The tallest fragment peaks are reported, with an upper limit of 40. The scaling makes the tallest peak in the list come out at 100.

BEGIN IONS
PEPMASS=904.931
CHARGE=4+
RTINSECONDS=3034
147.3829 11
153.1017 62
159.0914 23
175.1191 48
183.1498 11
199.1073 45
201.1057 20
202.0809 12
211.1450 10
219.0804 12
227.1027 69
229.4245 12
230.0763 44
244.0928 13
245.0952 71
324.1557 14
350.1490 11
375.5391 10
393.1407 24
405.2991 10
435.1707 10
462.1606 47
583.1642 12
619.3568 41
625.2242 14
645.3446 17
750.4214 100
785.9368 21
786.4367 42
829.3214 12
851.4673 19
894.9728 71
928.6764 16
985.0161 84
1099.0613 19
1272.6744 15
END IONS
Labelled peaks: y(13)²⁺ = 750.4214, y(16)²⁺ = 894.9728, internal-PM[+15.9949] = 245.0952, internal-PE = 227.1027, y(1) = 175.1191, b(4)-H2O = 462.1606, internal-TP = 199.1073, b(2) = 230.0763, y(5) = 619.3568, b(3) = 393.1407, immonium W = 159.0914, y(14)²⁺ = 785.9368, y(15)²⁺ = 851.4673, y(11)²⁺ = 645.3446, y(11)-NH3 = 1272.6744, b(5)-H2O = 625.2242, internal-PEP = 324.1557, internal-EN = 244.0928, b(6) = 829.3214, a(2) = 202.0809, internal-MS = 219.0804, internal-PI-CO = 183.1498, internal-YW = 350.1490, internal-PI = 211.1450
Sequence: NDYSYWLSTPEPM[+15.9949]PMSMAPITGENIRPFISR
Confidence in the match: 50%
Alternatives: NDYSYWLSTPEPMPM[+15.9949]SMAPITGENIRPFISR (40%)
Observed mass: 3615.695 Da

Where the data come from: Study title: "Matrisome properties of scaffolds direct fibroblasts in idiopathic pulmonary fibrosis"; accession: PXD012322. Sample species: Homo sapiens. Conditions of this sample: clinical group: healthy. Cleavage enzyme: trypsin. MS/MS on Q Exactive, fragmentation by HCD.